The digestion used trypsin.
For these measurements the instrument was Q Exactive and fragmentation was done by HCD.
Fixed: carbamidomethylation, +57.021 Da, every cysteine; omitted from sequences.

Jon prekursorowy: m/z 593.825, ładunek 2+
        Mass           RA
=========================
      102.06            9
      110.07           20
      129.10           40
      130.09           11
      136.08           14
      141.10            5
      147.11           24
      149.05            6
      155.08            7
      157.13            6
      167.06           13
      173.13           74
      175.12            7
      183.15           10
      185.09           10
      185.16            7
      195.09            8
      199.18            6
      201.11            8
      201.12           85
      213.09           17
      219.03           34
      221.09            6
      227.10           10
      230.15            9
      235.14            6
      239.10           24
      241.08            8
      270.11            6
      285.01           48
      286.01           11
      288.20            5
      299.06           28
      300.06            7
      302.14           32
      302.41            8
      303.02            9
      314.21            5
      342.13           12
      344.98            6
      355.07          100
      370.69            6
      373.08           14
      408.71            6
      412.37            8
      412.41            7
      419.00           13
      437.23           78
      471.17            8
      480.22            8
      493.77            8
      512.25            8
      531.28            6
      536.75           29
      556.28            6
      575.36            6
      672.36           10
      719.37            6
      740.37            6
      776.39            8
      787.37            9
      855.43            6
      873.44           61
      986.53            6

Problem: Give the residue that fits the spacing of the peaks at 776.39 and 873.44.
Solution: Spacing 97.05 -> proline (P), residue mass 97.05.

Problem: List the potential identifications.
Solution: {"SILPGDK[GG]TNK": "firm, 98%"}

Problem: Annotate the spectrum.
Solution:
- 129.10: y1-H2O
- 130.09: y1-NH3
- 147.11: y1
- 173.13: a2
- 201.12: b2
- 270.11: int. PGD
- 314.21: b3
- 437.23: y7²⁺
- 493.77: y8²⁺
- 512.25: int. PGDK[GG]
- 719.37: y5
- 776.39: y6
- 855.43: y7-H2O
- 873.44: y7
- 986.53: y8

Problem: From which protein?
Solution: Serine/threonine-protein kinase PAK 1 (PAK1, Q13153), residues 57 to 66.

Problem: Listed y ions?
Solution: y1, y5, y6, y7 and y8.

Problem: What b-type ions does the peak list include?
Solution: b2 and b3.

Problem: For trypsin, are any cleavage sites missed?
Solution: No missed cleavages.